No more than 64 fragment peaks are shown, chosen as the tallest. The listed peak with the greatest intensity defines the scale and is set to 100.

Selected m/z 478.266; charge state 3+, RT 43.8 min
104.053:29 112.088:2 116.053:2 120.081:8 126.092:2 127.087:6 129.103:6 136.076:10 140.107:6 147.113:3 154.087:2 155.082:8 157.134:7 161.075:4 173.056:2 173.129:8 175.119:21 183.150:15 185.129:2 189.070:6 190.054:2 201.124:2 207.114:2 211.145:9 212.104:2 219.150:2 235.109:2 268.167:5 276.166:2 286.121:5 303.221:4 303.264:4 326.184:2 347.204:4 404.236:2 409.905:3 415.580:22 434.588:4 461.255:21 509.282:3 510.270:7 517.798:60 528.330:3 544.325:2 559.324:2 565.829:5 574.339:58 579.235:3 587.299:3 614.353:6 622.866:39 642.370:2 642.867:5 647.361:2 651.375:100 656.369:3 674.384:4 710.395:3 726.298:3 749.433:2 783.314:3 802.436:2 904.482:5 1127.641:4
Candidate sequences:
1. MGPLINRPHLER (99%)
Formula: C62H105N21O16S
Explained intensity: 77%
Backbone bonds with an ion: 8 of 11
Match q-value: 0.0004
From protein: 4-trimethylaminobutyraldehyde dehydrogenase (ALDH9A1, P49189)
Residues: 327-338
Residues whose order the peaks leave open: P8-E11
Labelled peaks: 104.053: M immonium, 112.088: R-17 immonium, 127.087: internal GP-28, 155.082: internal GP, 161.075: a2, 175.119: y1, 183.150: internal PL-28, 189.070: b2, 211.145: internal PL, 268.167: internal GPL, 286.121: b3, 326.184: y5^2, 404.236: y6^2, 415.580: y10^3, 434.588: y11^3, 461.255: y7^2, 509.282: y8-17^2, 517.798: y8^2, 565.829: y9-17^2, 574.339: y9^2, 614.353: y10-17^2, 622.866: y10^2, 642.370: y11-18^2, 642.867: y11-17^2, 651.375: y11^2, 904.482: y7-17

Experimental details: Biological source: Homo sapiens. Sample details: strain: U2OS; material: cells (histone gel bands from total extract). Digestion protease: trypsin. Fragment spectra were generated by HCD and measured on Q Exactive HF.